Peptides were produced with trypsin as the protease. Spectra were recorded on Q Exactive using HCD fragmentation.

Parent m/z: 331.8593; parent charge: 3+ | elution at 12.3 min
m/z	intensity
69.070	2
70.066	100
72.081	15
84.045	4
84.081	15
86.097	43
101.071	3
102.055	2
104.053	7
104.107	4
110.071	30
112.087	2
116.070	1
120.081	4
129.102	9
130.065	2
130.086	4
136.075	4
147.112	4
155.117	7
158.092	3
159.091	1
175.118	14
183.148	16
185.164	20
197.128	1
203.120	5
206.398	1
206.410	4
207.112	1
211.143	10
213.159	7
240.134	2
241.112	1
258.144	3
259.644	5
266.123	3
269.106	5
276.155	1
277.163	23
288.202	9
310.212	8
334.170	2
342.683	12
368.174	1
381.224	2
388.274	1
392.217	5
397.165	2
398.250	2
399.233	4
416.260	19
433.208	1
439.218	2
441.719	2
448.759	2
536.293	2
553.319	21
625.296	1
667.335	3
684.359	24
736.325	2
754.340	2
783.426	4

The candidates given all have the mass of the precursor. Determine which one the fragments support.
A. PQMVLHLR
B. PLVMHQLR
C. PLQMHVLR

Answer: B (PLVMHQLR).

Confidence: near certain
Ions assigned: imm P = 70.066 | imm L/I = 86.097 | imm H = 110.071 | y5 = 684.359 | y4 2+ = 277.163 | y4 = 553.319 | int(LV-CO) = 185.164 | y3 = 416.260 | a2 = 183.148 | imm V = 72.081 | y1 = 175.118 | y5 2+ = 342.683 | b2 = 211.143 | y2 = 288.202 | b3 = 310.212 | imm M = 104.053 | int(LV) = 213.159 | y6 2+ = 392.217 | int(MH) = 269.106 | imm Q-NH3 = 84.045 | y6 = 783.426 | y3-NH3 = 399.233 | int(HQ) = 266.123 | y1-NH3 = 158.092 | imm Q = 101.071 | y5-NH3 = 667.335 | y4-NH3 = 536.293 | y7 2+ = 448.759 | int(MHQ) = 397.165 | y3-H2O = 398.250 | y5-NH3 2+ = 334.170 | imm R-NH3 = 112.087 | int(MH-CO) = 241.112 | int(VMH) = 368.174